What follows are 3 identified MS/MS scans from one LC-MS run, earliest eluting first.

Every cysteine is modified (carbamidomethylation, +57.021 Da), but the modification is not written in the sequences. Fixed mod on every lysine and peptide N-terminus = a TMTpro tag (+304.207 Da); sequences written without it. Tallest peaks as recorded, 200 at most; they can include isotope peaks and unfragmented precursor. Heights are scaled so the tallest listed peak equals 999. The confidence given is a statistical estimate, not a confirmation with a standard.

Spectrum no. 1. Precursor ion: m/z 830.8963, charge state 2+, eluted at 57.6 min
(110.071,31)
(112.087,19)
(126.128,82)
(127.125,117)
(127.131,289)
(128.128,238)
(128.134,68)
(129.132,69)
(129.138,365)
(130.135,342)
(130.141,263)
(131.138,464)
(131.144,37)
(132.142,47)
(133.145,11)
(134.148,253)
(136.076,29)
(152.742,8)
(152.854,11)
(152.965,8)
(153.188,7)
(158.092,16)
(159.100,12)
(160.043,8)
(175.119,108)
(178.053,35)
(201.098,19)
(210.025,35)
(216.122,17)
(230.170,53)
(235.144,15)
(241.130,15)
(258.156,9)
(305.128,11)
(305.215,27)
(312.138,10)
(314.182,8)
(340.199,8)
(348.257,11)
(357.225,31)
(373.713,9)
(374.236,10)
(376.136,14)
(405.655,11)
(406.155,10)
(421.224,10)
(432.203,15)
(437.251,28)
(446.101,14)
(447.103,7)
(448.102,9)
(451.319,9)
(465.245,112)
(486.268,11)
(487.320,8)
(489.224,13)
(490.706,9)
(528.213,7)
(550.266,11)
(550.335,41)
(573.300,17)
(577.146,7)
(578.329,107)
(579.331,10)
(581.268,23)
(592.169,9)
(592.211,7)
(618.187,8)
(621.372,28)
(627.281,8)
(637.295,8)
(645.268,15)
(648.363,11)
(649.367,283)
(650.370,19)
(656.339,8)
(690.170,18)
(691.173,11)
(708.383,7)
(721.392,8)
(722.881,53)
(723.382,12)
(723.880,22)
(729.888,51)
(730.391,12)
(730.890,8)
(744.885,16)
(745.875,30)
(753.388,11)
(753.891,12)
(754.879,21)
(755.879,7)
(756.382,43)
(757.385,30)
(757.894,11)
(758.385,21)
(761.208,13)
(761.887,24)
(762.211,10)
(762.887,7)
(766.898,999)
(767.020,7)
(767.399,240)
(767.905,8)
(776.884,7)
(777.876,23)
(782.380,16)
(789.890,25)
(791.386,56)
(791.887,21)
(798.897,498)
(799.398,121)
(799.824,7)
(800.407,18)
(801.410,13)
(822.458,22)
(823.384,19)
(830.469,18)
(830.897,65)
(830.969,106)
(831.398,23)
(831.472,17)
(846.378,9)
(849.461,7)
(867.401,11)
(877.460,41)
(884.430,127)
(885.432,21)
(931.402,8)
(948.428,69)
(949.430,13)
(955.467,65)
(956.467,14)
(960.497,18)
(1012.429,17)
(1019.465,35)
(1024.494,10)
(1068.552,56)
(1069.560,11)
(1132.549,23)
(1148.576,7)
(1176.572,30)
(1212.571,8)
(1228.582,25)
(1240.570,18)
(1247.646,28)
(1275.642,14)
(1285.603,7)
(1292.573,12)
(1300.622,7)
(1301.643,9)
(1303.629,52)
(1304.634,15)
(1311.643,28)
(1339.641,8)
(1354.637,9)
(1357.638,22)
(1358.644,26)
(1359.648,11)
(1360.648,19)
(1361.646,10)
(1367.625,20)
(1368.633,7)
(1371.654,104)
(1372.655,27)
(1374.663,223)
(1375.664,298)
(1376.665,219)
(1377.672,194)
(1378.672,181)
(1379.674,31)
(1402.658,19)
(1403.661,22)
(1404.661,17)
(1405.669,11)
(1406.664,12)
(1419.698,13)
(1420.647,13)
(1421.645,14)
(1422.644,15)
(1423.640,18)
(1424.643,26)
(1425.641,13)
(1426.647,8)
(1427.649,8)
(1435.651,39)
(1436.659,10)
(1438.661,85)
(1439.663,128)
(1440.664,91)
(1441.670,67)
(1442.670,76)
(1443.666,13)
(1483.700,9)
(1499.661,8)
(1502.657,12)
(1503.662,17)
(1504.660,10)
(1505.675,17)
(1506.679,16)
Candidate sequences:
#1 CLAPMM[+15.9949]SEVM[+15.9949]R | 95%
Elemental formula: C61[13C]7H118N16[15N]2O21S4 | Explained intensity: 46%
Matched peaks:
| m/z | ion |
|---|---|
| 112.087 | imm(R-NH3) |
| 126.128 | reporter |
| 127.125 | reporter |
| 127.131 | reporter |
| 128.128 | reporter |
| 128.134 | reporter |
| 129.132 | reporter |
| 129.138 | reporter |
| 130.135 | reporter |
| 130.141 | reporter |
| 131.138 | reporter |
| 131.144 | reporter |
| 132.142 | reporter |
| 133.145 | reporter |
| 134.148 | reporter |
| 158.092 | y1-NH3 |
| 175.119 | y1 |
| 258.156 | y2-CH4SO |
| 305.128 | y2-NH3 |
| 305.215 | tag ion |
| 357.225 | y3-CH4SO |
| 421.224 | y3 |
| 437.251 | a1 |
| 465.245 | b1 |
| 486.268 | y4-CH4SO |
| 550.266 | y4 |
| 550.335 | a2 |
| 573.300 | y5-CH4SO |
| 578.329 | b2 |
| 579.331 | b2 M+1 |
| 621.372 | a3 |
| 637.295 | y5 |
| 649.367 | b3 |
| 650.370 | b3 M+1 |
| 798.897 | precursor-CH4SO++ |
| 799.398 | precursor-CH4SO++ M+1 |
| 830.897 | precursor++ |
| 831.398 | precursor++ M+1 |
| 849.461 | a5 |
| 877.460 | b5 |
| 948.428 | y8-CH4SO |
| 949.430 | y8-CH4SO M+1 |
| 960.497 | b6-CH4SO |
| 1012.429 | y8 |
| 1019.465 | y9-CH4SO |
| 1024.494 | b6 |
| 1132.549 | y10-CH4SO |
| 1176.572 | b8-CH4SO |
| 1212.571 | a8 |
| 1240.570 | b8 |
| 1275.642 | b9-CH4SO |
| 1311.643 | a9 |
| 1339.641 | b9 |

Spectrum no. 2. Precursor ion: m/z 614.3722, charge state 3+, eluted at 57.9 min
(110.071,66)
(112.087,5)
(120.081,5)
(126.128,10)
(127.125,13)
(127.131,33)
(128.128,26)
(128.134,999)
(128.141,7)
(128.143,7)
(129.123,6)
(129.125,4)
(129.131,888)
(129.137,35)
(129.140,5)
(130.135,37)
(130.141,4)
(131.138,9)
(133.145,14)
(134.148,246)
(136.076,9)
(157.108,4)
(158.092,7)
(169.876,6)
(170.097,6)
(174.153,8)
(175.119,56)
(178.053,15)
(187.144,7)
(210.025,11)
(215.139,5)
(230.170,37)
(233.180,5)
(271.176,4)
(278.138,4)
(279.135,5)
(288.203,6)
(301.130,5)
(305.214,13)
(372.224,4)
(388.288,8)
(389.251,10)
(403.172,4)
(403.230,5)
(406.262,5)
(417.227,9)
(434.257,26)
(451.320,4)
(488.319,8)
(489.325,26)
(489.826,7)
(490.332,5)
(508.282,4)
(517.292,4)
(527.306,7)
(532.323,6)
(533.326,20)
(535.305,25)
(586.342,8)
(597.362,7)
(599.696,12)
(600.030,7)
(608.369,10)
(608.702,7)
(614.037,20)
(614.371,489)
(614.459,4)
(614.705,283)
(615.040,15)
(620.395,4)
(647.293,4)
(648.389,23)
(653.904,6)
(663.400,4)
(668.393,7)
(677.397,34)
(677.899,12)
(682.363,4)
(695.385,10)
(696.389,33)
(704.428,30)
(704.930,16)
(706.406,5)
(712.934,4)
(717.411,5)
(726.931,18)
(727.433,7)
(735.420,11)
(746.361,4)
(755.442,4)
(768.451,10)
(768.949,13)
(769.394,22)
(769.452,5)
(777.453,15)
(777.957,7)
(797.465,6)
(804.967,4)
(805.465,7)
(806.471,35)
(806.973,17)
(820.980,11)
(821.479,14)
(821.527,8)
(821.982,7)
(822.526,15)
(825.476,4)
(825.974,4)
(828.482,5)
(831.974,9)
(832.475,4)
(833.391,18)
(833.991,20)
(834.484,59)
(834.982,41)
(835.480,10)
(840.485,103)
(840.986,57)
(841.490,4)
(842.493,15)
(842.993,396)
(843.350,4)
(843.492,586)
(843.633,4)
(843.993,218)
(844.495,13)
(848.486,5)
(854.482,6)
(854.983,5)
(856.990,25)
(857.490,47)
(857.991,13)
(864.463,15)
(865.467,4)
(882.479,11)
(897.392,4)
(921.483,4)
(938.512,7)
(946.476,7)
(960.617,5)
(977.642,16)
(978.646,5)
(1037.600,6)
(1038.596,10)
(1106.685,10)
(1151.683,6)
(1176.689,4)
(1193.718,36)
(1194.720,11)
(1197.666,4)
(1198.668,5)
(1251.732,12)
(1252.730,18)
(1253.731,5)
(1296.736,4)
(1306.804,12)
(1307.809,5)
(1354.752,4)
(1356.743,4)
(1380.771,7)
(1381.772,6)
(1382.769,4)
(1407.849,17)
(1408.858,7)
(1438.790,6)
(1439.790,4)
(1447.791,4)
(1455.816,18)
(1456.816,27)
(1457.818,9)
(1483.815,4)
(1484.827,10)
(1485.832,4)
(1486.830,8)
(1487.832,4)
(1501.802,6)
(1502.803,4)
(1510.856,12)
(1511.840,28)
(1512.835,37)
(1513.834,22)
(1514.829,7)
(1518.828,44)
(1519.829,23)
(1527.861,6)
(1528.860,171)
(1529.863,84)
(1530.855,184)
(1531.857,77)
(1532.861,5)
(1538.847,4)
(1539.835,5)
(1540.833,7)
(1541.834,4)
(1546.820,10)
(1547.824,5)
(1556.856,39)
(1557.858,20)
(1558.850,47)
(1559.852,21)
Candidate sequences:
#1 ETISEGKVTLR | 99%
Elemental formula: C68[13C]14H143N17[15N]4O25 | Explained intensity: 54%
Matched peaks:
| m/z | ion |
|---|---|
| 112.087 | imm(R-NH3) |
| 126.128 | reporter |
| 127.125 | reporter |
| 127.131 | reporter |
| 128.128 | reporter |
| 128.134 | reporter |
| 128.141 | reporter |
| 128.143 | reporter |
| 129.125 | reporter |
| 129.131 | reporter |
| 129.137 | reporter |
| 129.140 | reporter |
| 130.135 | reporter |
| 130.141 | reporter |
| 131.138 | reporter |
| 133.145 | reporter |
| 134.148 | reporter |
| 157.108 | y1-H2O |
| 158.092 | y1-NH3 |
| 175.119 | y1 |
| 271.176 | y2-NH3 |
| 288.203 | y2 |
| 305.214 | tag ion |
| 372.224 | y3-NH3 |
| 389.251 | y3 |
| 406.262 | a1 |
| 434.257 | b1 |
| 488.319 | y4 |
| 489.325 | y6++ |
| 489.826 | y6++ M+1 |
| 490.332 | y6++ M+2 |
| 517.292 | b2-H2O |
| 535.305 | b2 |
| 597.362 | y8++ |
| 608.369 | precursor-H2O+++ |
| 608.702 | precursor-H2O+++ M+1 |
| 614.371 | precursor+++ |
| 614.705 | precursor+++ M+1 |
| 615.040 | precursor+++ M+2 |
| 620.395 | a3 |
| 648.389 | b3 |
| 653.904 | y9++ |
| 668.393 | b7-H2O++ |
| 677.397 | b7++ |
| 677.899 | b7++ M+1 |
| 704.428 | y10++ |
| 704.930 | y10++ M+1 |
| 717.411 | b4-H2O |
| 726.931 | b8++ |
| 727.433 | b8++ M+1 |
| 735.420 | b4 |
| 768.451 | b9-H2O++ |
| 768.949 | b9-H2O++ M+1 |
| 769.452 | b9-H2O++ M+2 |
| 777.453 | b9++ |
| 777.957 | b9++ M+1 |
| 825.476 | b10-NH3++ |
| 825.974 | b10-NH3++ M+1 |
| 833.991 | b10++ |
| 864.463 | b5 |
| 865.467 | b5 M+1 |
| 921.483 | b6 |
| 960.617 | y6-NH3 |
| 977.642 | y6 |
| 978.646 | y6 M+1 |
| 1106.685 | y7 |
| 1176.689 | y8-NH3 |
| 1193.718 | y8 |
| 1194.720 | y8 M+1 |
| 1306.804 | y9 |
| 1307.809 | y9 M+1 |
| 1407.849 | y10 |
| 1408.858 | y10 M+1 |

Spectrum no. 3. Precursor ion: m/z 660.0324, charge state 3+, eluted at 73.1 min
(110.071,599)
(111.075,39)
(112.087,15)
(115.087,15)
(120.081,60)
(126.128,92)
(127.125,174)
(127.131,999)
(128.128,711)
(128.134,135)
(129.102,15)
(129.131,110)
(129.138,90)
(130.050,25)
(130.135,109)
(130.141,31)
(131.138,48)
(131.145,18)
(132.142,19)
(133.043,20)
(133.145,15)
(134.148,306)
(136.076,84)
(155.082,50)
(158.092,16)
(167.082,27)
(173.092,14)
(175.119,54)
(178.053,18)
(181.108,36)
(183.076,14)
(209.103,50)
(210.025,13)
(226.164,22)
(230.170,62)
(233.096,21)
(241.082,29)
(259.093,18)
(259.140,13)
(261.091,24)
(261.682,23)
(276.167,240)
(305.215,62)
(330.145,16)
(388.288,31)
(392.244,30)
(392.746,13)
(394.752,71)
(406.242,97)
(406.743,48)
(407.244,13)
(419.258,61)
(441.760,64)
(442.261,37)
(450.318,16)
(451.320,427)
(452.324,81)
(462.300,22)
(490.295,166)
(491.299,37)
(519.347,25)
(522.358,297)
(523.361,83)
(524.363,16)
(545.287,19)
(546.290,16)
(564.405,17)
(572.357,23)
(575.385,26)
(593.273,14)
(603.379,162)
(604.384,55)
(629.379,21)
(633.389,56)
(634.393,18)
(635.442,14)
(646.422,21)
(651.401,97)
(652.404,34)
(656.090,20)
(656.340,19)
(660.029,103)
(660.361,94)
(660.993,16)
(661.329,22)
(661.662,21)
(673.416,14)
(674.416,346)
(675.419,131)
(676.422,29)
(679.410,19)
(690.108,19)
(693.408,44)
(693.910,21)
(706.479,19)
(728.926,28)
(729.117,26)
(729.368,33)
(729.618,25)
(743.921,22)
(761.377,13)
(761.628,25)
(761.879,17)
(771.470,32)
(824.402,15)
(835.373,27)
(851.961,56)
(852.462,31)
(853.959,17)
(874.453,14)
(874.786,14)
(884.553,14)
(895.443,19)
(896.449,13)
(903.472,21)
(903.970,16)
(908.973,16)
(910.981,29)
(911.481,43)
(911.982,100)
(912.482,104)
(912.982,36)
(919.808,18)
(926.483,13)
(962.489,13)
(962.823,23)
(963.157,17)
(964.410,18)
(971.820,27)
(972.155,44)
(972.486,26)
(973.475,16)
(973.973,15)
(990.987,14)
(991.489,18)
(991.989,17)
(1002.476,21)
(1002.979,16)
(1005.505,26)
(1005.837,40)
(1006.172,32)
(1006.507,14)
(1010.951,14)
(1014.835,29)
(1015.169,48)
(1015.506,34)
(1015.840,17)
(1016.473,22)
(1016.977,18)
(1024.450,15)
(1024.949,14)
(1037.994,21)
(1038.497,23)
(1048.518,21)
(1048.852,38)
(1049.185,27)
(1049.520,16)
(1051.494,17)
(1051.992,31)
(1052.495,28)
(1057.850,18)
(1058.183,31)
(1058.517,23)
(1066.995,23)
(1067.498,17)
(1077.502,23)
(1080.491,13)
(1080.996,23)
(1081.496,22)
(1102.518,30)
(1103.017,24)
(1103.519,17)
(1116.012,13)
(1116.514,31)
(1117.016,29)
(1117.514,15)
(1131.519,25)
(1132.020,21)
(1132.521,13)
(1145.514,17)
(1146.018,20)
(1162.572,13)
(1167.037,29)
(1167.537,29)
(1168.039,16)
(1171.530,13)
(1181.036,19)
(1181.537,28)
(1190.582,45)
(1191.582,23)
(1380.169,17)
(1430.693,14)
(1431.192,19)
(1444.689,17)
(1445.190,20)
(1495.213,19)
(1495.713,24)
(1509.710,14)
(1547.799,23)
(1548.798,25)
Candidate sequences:
#1 IRVDILENQAMDTR | 90%
Elemental formula: C77[13C]7H145N23[15N]2O27S | Explained intensity: 38%
Matched peaks:
| m/z | ion |
|---|---|
| 112.087 | imm(R-NH3) |
| 126.128 | reporter |
| 127.125 | reporter |
| 127.131 | reporter |
| 128.128 | reporter |
| 128.134 | reporter |
| 129.131 | reporter |
| 129.138 | reporter |
| 130.135 | reporter |
| 130.141 | reporter |
| 131.138 | reporter |
| 131.145 | reporter |
| 132.142 | reporter |
| 133.145 | reporter |
| 134.148 | reporter |
| 158.092 | y1-NH3 |
| 175.119 | y1 |
| 259.140 | y2-NH3 |
| 276.167 | y2 |
| 305.215 | tag ion |
| 394.752 | b4++ |
| 572.357 | b7++ |
| 593.273 | y5 |
| 629.379 | b8++ |
| 660.029 | precursor+++ |
| 660.361 | precursor+++ M+1 |
| 693.408 | b9++ |
| 693.910 | b9++ M+1 |
| 728.926 | b10++ |
| 771.470 | b4-NH3 |
| 835.373 | y7 |
| 851.961 | b12++ |
| 852.462 | b12++ M+1 |
| 884.553 | b5-NH3 |
| 964.410 | y8 |
| 1077.502 | y9 |
| 1190.582 | y10 |
| 1191.582 | y10 M+1 |

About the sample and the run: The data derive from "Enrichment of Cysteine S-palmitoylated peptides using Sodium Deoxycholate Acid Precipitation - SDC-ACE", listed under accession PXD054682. Species listed for the study: Acyrthosiphon pisum and Mus musculus. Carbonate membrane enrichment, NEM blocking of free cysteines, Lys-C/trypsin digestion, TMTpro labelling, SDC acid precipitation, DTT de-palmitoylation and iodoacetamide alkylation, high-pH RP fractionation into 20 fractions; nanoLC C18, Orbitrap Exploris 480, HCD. Enzyme used for proteolysis: trypsin. Note that fragmentation was by HCD.